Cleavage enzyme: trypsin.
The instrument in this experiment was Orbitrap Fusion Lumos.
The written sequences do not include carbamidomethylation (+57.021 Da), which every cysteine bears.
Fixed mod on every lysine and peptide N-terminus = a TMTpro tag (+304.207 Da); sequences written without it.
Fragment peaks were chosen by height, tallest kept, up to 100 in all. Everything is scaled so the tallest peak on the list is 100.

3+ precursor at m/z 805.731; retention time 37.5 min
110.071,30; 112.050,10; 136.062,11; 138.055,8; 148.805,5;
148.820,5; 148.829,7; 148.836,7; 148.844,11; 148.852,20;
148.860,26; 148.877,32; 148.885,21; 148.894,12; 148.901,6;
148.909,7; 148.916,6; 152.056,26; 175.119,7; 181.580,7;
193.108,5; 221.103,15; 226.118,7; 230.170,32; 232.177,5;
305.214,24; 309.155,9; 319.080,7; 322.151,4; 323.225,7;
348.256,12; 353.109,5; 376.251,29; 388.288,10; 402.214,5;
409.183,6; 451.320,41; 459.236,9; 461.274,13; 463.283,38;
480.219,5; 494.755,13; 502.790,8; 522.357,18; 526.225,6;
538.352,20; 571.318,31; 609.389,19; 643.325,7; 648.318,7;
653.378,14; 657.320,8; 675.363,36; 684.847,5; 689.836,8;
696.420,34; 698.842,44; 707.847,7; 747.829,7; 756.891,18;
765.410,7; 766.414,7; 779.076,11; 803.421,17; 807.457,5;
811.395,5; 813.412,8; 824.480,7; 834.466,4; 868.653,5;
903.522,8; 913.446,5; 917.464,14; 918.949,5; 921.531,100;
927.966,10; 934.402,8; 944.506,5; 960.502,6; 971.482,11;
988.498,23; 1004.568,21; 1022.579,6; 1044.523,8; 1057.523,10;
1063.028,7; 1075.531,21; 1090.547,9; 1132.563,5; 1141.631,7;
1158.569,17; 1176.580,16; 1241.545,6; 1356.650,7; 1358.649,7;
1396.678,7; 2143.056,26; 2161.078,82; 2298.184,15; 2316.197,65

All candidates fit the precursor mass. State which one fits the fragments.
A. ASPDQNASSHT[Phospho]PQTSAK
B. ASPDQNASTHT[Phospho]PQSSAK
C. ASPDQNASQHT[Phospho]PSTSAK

Answer: B (ASPDQNASTHT[Phospho]PQSSAK). b and y ions matched in the spectrum: 10 for A, 17 for B and 10 for C.

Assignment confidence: very strong, 99%
Identified fragments: 110.071 imm. H | 226.118 int PQ | 305.214 whole tag | 319.080 int HT[Phospho] | 348.256 a1+ | 376.251 b1+ | 451.320 y1+ | 461.274 y6++ | 463.283 b2+ | 502.790 y7-H3PO4++ | 522.357 y2+ | 526.225 int PDQNA | 571.318 y8-H3PO4++ | 609.389 y3+ | 648.318 b10-H2O++ | 657.320 b10++ | 675.363 b4+ | 696.420 y4+ | 698.842 b11-H3PO4++ | 747.829 b11++ | 803.421 b5+ | 807.457 y5-NH3+ | 811.395 b13-H3PO4++ | 824.480 y5+ | 903.522 y6-H2O+ | 917.464 b6+ | 921.531 y6+ | 927.966 y15-H3PO4++ | 960.502 a7+ | 971.482 b7-NH3+ | 988.498 b7+ | 1004.568 y7-H3PO4+ | 1057.523 b8-H2O+ | 1075.531 b8+ | 1141.631 y8-H3PO4+ | 1158.569 b9-H2O+ | 1176.580 b9+ | 1396.678 b11-H3PO4+